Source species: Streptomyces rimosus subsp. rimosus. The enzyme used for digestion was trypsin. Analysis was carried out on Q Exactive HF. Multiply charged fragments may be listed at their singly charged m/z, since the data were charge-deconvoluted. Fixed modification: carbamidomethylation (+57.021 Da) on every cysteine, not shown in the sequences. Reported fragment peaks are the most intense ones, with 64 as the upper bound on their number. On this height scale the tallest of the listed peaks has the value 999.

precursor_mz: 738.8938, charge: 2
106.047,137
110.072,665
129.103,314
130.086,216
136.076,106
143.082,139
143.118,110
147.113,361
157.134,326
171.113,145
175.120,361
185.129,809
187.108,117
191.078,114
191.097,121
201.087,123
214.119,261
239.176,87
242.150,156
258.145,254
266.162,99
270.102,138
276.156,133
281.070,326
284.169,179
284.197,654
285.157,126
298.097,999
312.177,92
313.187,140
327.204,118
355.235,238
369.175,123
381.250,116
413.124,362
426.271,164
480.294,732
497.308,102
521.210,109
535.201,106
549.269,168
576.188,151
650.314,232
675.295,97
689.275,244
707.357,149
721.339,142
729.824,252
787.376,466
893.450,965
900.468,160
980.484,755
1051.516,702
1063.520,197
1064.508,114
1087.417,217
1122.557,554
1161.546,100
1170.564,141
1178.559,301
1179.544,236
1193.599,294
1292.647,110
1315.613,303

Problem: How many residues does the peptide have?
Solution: 15 amino acid residues.

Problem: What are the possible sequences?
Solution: ALVAAASPNSDPVHK
ID confidence: very strong

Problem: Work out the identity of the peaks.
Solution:
| m/z | ion |
|---|---|
| 147.113 | y1 |
| 284.169 | y2 |
| 480.294 | y4 |
| 893.450 | y8 |
| 980.484 | y9 |
| 1051.516 | y10 |
| 1122.557 | y11 |
| 1292.647 | y13 |
| 185.129 | b2 |
| 284.197 | b3 |
| 355.235 | b4 |
| 426.271 | b5 |
| 497.308 | b6 |
| 129.103 | y1-H2O |
| 130.086 | y1-NH3 |
| 266.162 | y2-H2O |
| 157.134 | a2 |
| 143.082 | internal-AA |
| 143.118 | internal-VA-CO |
| 171.113 | internal-VA |
| 214.119 | internal-AAA |
| 242.150 | internal-VAA |
| 313.187 | internal-VAAA |
| 110.072 | imm(H) |

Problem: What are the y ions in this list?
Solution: y1, y2, y4, y8, y9, y10, y11 and y13.

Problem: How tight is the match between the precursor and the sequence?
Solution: Theoretical m/z 738.8939; mass error -0.1 ppm.